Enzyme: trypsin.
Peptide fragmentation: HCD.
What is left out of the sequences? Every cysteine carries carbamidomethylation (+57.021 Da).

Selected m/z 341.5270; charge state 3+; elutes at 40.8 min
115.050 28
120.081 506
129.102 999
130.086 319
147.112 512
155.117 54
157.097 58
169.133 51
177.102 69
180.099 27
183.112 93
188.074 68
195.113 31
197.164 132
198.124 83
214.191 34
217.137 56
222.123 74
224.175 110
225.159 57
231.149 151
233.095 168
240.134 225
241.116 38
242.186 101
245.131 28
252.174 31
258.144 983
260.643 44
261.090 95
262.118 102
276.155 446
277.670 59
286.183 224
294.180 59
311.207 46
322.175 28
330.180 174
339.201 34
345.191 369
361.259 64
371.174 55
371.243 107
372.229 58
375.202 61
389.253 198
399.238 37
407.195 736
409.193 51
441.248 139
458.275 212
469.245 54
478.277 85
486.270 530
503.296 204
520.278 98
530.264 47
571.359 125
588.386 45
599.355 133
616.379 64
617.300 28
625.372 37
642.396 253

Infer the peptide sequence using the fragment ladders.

Given a precursor m/z of 341.5270 and a charge of 3+, the neutral mass equals 1021.559 Da.

y series, read from the C-terminus, beginning at water plus a proton (19.018):
y1 147.112: +128.094 = K
y2 276.155: +129.043 = E
y3 407.195: +131.040 = M
y4 520.278: +113.083 = L/I
From the last y ion up to MH+: 502.29 = an unassigned stretch

Beginning at a proton (1.007), read the b ions from the N-terminus:
b2 242.186: +241.179 = maybe K + L/I; order not shown
b3 389.253: +147.067 = F
b4 503.296: +114.043 = N
b5 616.379: +113.083 = L/I
MH+ less water exceeds the last b ion by 388.18, corresponding to an unassigned stretch

Putting the steps together: [gap 241.179]FNLMEK. This is not a full sequence. Mass does not tell L from I, so L stands for either.

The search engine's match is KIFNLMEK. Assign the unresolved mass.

Gap 241.179 -> KI (241.179)
Total: 1021.563 Da calculated, 1021.559 Da from the precursor.

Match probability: 99%
Peak assignments: y1-H2O 129.102, y2-H2O 258.144, y3 407.195, b4-NH3 486.270, y1 147.112, imm. F 120.081, y2 276.155, y1-NH3 130.086, b4 503.296, b3 389.253, int ME-CO 233.095, b5-NH3 599.355, b2-H2O 224.175, b3-H2O 371.243, int FN 262.118, b2 242.186, y4 520.278, int ME 261.090, b5 616.379, a3 361.259, int IFN 375.202, b3-NH3 372.229, b2-NH3 225.159, int LM-CO 217.137, a5 588.386, y4++ 260.643, a2 214.191, int LM 245.131, y5-NH3 617.300